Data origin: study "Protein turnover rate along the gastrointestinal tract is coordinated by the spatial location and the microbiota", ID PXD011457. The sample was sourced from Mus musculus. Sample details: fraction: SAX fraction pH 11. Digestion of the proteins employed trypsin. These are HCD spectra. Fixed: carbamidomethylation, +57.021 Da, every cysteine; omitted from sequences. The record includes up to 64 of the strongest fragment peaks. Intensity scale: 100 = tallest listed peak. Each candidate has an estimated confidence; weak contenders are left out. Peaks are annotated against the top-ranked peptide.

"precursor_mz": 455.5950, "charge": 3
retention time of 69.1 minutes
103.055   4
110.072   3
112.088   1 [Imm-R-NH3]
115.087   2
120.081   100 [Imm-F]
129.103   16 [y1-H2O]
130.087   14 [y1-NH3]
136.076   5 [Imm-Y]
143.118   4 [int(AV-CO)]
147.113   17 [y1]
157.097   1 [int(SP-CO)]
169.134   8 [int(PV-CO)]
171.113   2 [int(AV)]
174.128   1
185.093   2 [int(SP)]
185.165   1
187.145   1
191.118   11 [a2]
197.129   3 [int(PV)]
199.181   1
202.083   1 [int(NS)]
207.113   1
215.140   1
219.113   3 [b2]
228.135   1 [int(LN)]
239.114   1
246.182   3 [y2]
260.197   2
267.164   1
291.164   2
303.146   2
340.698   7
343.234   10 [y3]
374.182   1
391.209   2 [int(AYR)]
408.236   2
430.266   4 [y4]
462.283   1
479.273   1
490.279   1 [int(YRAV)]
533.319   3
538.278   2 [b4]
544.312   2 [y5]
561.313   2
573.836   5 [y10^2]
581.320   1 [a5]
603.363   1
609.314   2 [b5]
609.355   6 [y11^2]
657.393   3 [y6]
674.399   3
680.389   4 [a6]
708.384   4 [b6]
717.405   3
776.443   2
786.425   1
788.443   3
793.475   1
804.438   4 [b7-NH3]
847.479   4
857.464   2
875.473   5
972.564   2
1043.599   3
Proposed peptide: FAYRAVLNSPVK (0.99)
Mods: none
Formula: C64H101N17O16
Calculated monoisotopic mass: 1363.7612 Da
Error: +1.4 ppm
Explained intensity: 77%
Bonds covered: 10 of 11
From protein: SEC24 homolog C, COPII coat complex component (Sec24c, G3X972)
Taxon: Mus musculus
Observed mass: 1363.763 Da
Stretches of unproven order: Y3-R4